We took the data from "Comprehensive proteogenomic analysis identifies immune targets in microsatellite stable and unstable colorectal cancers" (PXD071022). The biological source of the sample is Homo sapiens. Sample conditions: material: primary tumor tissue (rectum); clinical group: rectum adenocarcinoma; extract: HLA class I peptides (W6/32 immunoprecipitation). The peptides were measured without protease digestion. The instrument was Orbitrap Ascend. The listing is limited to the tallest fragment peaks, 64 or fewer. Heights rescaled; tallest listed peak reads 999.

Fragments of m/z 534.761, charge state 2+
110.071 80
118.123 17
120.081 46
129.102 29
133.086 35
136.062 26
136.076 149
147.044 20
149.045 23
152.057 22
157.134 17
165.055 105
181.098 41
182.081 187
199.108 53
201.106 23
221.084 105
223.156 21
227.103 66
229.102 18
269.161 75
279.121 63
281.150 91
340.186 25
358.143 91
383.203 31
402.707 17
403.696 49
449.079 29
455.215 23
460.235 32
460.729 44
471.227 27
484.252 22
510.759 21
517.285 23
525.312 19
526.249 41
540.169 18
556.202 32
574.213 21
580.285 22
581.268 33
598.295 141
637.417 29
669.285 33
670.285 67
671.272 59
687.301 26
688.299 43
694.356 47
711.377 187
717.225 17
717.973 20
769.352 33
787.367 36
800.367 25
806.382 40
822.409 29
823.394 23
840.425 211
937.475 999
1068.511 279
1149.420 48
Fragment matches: y(2) +HL (269.161), y(3) +N (383.203), y(4) +T (484.252), y(5) +N (598.295), y(6) +I (711.377), y(7) +E (840.425), y(8) +P (937.475), b(2) +MP (229.102), b(3) +E (358.143), b(4) +I (471.227), b(7) +NTN (800.367), y(5)-H2O (580.285), y(5)-NH3 (581.268), y(6)-NH3 (694.356), y(7)-H2O (822.409), y(7)-NH3 (823.394), y(8)-H2O^2+ (460.235), y(8)-NH3^2+ (460.729), a(2) (201.106), prec-NH3^2+ (526.249), prec (1068.511), int(PE-CO) (199.108), int(PE) (227.103), int(PEI) (340.186), imm(H) (110.071)
Candidate: MPEINTNHL
Assignment confidence: high, 99%
Runners-up: nothing close
Modifications: none
Chemical formula: C45H73N13O15S
Protein: Isopentenyl-diphosphate Delta-isomerase 1 (IDI1, Q13907)
Protein positions: 1-9
Measured neutral mass: 1067.507 Da
Residues whose order the peaks leave open: H8-L9